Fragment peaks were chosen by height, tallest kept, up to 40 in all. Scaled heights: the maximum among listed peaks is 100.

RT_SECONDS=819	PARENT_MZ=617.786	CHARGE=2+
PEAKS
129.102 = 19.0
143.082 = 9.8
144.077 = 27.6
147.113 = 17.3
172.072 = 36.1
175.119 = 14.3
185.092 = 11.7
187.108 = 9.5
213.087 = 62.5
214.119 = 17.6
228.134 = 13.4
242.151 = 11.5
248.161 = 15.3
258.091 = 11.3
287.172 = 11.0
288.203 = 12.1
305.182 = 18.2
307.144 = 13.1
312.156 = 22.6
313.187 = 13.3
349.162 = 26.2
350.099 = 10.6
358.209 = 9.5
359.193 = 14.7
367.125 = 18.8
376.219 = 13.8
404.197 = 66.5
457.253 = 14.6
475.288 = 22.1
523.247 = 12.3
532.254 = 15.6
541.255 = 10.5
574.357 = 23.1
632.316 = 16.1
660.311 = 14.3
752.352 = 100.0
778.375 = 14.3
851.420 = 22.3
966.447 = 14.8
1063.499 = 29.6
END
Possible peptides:
#1 [Carbamyl]-QPDVPNHPC[Carbamidomethyl]K - secure
Molecular formula: C51H79N17O17S
Matched intensity: 66%
Cleavages seen: 8 of 9
Source protein: Prolow-density lipoprotein receptor-related protein 1 (LRP1, Q07954)
Residues: 3286-3295
Fragment ions:
| m/z | ion |
|---|---|
| 129.102 | y(1)-H2O |
| 144.077 | a(1) |
| 147.113 | y(1) |
| 172.072 | b(1) |
| 185.092 | internal PD-CO |
| 213.087 | internal PD |
| 258.091 | internal PC[Carbamidomethyl] |
| 307.144 | y(2) |
| 312.156 | internal PDV |
| 349.162 | internal PNH |
| 367.125 | b(3)-NH3 |
| 404.197 | y(3) |
| 523.247 | y(9)-H2O^2 |
| 532.254 | y(9)^2 |
| 541.255 | y(4) |
| 660.311 | internal PDVPNH |
| 752.352 | y(6) |
| 851.420 | y(7) |
| 966.447 | y(8) |
| 1063.499 | y(9) |

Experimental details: The sample was sourced from Homo sapiens. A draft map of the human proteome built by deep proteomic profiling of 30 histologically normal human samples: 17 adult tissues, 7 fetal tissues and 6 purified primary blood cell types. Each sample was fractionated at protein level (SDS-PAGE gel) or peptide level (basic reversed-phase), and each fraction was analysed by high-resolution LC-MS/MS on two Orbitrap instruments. Conditions of this sample: clinical group: histologically normal; time: adult; material: monocytes; extract: basic reversed-phase peptide fractionation; method: basic reversed-phase fractionation, LTQ Orbitrap Elite; fraction: 11. Proteins were proteolysed with trypsin. Fragmented using HCD.